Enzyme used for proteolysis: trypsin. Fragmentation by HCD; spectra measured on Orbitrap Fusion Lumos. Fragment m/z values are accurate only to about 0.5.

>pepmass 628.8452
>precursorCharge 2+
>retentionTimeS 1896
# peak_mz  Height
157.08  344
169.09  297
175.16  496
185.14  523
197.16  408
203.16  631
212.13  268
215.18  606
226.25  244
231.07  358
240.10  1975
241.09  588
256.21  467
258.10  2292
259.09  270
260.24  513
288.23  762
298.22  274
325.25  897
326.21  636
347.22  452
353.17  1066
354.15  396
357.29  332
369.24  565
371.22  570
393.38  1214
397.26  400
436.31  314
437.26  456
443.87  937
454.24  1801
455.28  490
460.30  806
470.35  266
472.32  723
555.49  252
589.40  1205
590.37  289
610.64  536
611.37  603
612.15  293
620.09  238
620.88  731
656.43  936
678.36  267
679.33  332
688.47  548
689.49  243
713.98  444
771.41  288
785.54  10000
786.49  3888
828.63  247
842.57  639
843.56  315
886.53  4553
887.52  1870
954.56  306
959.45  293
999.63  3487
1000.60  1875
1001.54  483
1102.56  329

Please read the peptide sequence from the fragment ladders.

The precursor appears at m/z 628.8452 with charge 2+; its neutral mass is 1255.676 Da.

Start at 19.018 (water plus a proton) and follow the y series from the C-terminus:
y1 175.16: +156.14 = R
y3 347.22: +172.06 = a gap that could be A + T, or D + G
y4 460.30: +113.08 = L/I
y5 589.40: +129.10 = E
y6 688.47: +99.07 = V
y7 785.54: +97.07 = P
y8 886.53: +100.99 = T
y9 999.63: +113.10 = L/I
Delta mass, final y ion to intact peptide (MH+): 257.05 = a gap that could be A + W, or E + K/Q, or R + T

b ions: N-terminus first, starting mass one proton (1.007):
b2 258.10: +257.09 = a gap that could be A + W, or E + K/Q, or R + T
b3 371.22: +113.12 = L/I
b4 472.32: +101.10 = T

Combined: <gap 257.09>LTPVEL<gap 172.06>R. These steps give only the mass of each gap. L stands for leucine or isoleucine, which have the same mass.

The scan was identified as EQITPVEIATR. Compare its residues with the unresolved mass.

257.09 = EQ (calculated 257.101)
172.06 = AT (calculated 172.085)
Its calculated mass is 1255.677 Da, and the precursor gives 1255.676.

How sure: high, 99%
Fragment ions: 157.08 y1-H2O; 175.16 y1; 240.10 b2-H2O; 258.10 b2; 347.22 y3; 353.17 b3-H2O; 371.22 b3; 393.38 y7^2; 443.87 y8^2; 454.24 b4-H2O; 460.30 y4; 472.32 b4; 589.40 y5; 590.37 y5 isotope; 688.47 y6; 689.49 y6 isotope; 785.54 y7; 786.49 y7 isotope; 886.53 y8; 887.52 y8 isotope; 999.63 y9; 1000.60 y9 isotope